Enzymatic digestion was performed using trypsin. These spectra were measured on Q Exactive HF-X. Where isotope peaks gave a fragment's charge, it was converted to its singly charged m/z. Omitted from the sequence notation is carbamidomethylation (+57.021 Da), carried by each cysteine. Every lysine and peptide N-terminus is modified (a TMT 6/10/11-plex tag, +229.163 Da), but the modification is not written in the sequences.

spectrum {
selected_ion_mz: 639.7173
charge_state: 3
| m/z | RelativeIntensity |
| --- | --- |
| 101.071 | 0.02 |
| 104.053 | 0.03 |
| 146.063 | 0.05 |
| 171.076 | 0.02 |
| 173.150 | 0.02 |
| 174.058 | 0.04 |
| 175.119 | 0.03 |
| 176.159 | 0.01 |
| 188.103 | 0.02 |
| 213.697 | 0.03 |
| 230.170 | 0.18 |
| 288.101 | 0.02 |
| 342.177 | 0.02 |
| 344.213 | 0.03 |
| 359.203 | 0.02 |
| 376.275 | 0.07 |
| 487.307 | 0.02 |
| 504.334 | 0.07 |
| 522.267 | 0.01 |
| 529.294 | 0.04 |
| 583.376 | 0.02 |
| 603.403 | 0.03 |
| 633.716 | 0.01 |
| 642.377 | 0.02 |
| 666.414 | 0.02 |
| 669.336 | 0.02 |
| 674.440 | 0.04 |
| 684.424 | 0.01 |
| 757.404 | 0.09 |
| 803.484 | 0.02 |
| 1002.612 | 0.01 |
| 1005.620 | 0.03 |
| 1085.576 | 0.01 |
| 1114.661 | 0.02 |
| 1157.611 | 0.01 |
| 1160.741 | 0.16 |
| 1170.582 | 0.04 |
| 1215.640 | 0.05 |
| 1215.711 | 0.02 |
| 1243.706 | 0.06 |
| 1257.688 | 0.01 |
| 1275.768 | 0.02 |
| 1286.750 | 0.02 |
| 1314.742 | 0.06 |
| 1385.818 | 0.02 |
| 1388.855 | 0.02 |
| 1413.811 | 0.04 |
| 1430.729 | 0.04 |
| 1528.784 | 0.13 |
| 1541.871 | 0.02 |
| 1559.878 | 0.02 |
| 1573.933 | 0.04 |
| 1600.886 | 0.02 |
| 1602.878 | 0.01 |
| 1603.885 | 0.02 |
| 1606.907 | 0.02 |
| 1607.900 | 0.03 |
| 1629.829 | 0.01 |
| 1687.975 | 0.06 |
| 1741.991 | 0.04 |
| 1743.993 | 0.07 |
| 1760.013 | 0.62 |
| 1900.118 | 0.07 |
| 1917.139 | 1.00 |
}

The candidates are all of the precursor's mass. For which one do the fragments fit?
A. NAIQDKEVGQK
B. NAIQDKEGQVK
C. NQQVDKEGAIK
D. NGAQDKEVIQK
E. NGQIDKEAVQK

E - NGQIDKEAVQK.

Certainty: near certain
Annotated peaks:
| m/z | ion |
|---|---|
| 101.071 | imm(Q) |
| 230.170 | intact tag |
| 344.213 | b(1) |
| 376.275 | y(1) |
| 487.307 | y(2)-NH3 |
| 504.334 | y(2) |
| 529.294 | b(3) |
| 603.403 | y(3) |
| 633.716 | precursor-H2O^3+ |
| 642.377 | b(4) |
| 674.440 | y(4) |
| 757.404 | b(5) |
| 803.484 | y(5) |
| 1114.661 | b(6) |
| 1160.741 | y(6) |
| 1215.711 | a(7) |
| 1243.706 | b(7) |
| 1275.768 | y(7) |
| 1286.750 | a(8) |
| 1314.742 | b(8) |
| 1385.818 | a(9) |
| 1388.855 | y(8) |
| 1413.811 | b(9) |
| 1541.871 | b(10) |
| 1573.933 | y(10) |
| 1917.139 | precursor |